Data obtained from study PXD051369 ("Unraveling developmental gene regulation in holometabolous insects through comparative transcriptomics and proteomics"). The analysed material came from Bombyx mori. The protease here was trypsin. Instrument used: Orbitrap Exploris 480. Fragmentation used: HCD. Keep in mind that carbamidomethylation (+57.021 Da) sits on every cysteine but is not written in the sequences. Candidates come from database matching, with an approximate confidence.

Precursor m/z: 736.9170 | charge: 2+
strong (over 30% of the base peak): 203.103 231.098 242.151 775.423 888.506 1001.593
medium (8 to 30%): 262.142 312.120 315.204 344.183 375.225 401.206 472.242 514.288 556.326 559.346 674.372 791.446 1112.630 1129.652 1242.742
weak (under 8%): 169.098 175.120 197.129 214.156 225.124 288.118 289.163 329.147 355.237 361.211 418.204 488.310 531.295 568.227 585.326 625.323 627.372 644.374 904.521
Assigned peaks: 231.098 -> b2 | 888.506 -> y8 | 1001.593 -> y9 | 203.103 -> a2 | 242.151 -> int. IQ | 775.423 -> y7 | 1129.652 -> y10 | 344.183 -> b3 | 472.242 -> b4 | 375.225 -> y3 | 559.346 -> y5 | 1112.630 -> y10-17 | 401.206 -> int. LTDA | 262.142 -> y2 | 556.326 -> y10-18^2+ | 674.372 -> y6 | 1242.742 -> y11 | 488.310 -> y4 | 355.237 -> int. IQI | 214.156 -> int. IQ-28 | 288.118 -> int. TDA | 585.326 -> b5
Call: TEIQILTDALLDK
P(correct): 99%
Elemental formula: C65H113N15O23
Calculated monoisotopic mass: 1471.8134 Da